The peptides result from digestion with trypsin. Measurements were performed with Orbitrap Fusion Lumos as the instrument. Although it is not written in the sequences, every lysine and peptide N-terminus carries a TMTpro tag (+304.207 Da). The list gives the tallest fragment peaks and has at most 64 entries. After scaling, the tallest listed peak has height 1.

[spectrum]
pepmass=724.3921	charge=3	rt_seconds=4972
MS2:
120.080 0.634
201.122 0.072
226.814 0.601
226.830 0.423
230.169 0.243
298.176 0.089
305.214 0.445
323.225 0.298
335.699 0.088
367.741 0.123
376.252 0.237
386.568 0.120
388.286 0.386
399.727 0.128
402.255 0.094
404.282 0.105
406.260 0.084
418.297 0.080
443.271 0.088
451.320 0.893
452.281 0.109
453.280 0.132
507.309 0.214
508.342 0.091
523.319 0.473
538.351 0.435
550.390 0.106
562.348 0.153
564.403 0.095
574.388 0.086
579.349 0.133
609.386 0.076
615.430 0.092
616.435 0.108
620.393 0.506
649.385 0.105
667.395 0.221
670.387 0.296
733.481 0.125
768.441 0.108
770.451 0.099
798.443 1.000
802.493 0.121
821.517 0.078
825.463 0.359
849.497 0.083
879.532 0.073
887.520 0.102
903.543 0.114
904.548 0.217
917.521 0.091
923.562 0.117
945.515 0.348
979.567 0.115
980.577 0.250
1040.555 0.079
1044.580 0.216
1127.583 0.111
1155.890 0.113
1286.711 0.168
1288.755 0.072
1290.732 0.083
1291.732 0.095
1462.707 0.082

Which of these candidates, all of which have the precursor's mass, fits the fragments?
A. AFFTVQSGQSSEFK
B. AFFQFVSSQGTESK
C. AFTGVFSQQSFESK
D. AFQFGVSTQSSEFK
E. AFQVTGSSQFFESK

Answer: B, AFFQFVSSQGTESK. The matched b and y ions number 4 for A, 13 for B, 5 for C, 4 for D and 5 for E.

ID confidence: 99%
Peak annotations: 120.080 imm F; 305.214 intact tag; 376.252 b1+; 451.320 y1+; 523.319 b2+; 538.351 y2+; 649.385 y3-H2O+; 667.395 y3+; 670.387 b3+; 768.441 y4+; 770.451 a4+; 798.443 b4+; 825.463 y5+; 917.521 a5+; 945.515 b5+; 1040.555 y7+; 1044.580 b6+; 1127.583 y8+